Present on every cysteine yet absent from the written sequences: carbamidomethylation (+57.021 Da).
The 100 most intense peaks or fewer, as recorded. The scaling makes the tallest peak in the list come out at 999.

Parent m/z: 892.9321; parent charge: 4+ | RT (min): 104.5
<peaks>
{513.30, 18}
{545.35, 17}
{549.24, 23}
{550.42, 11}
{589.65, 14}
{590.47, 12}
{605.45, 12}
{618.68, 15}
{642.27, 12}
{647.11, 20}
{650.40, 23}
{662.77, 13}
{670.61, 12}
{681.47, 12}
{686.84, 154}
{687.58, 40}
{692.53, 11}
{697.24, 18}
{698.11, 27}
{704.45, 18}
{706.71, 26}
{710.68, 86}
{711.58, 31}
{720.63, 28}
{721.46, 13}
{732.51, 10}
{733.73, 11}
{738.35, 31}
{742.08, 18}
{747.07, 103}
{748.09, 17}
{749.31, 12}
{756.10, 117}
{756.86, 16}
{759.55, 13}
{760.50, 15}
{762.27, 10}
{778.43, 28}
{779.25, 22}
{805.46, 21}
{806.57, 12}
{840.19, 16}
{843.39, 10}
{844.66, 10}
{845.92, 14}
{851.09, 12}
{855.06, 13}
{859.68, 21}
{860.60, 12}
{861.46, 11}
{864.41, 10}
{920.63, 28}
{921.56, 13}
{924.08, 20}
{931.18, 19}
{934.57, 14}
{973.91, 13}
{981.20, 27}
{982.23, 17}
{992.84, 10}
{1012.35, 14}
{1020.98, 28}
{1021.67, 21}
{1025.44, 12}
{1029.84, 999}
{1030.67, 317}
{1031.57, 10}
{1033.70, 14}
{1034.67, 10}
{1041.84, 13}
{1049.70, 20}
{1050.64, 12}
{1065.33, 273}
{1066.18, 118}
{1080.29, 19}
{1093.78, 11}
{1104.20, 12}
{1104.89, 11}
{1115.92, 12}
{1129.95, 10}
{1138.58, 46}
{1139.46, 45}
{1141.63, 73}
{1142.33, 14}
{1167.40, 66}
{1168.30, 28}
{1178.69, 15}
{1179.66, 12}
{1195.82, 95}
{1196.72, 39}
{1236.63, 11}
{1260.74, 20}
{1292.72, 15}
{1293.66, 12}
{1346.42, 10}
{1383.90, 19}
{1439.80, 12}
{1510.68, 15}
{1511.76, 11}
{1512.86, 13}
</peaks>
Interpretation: KSGFETQVGDEGGFAPNFNSHEQALDFLVDAIK with an M+1 precursor
Confidence in the match: 75%
Could also be: KSGFETQVGDEGGFAPNFN(+0.98)SHEQALDFLVDAIK (5%); another sequence or form (20%)
Taxon: Mesomycoplasma hyopneumoniae | Measured neutral mass: 3567.699 Da (M+1 peak)
Fragment matches (best match):
| m/z | ion |
|---|---|
| 1029.84 | y(18) 2+ |
| 1065.33 | y(19) 2+ |
| 686.84 | y(18) 3+ |
| 756.10 | b(15) 2+ |
| 747.07 | b(15)-H2O 2+ |
| 1195.82 | y(22) 2+ |
| 710.68 | y(19) 3+ |
| 1167.40 | y(21) 2+ |
| 1138.58 | y(20) 2+ |
| 778.43 | b(7) |
| 720.63 | b(14) 2+ |
| 920.63 | y(8) |
| 981.20 | y(17) 2+ |
| 549.24 | b(5) |
| 650.40 | b(6) |
| 805.46 | y(7) |
| 924.08 | y(16) 2+ |
| 921.56 | y(8) 13C |
| 806.57 | y(7) 13C |
| 550.42 | b(5) 13C |

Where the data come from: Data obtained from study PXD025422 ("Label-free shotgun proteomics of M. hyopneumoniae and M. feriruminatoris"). Species listed for the study: Mesomycoplasma hyopneumoniae 232 and Mycoplasma feriruminatoris. Experimental condition: strain: 232; material: cells; medium: Hayflick medium without glucose with 0.5% sodium pyruvate; time: 48 h growth. Peptides were produced with trypsin as the protease. Instrument used: LTQ Orbitrap Velos. Fragmentation used: CID. Fragment m/z values are accurate only to about 0.5.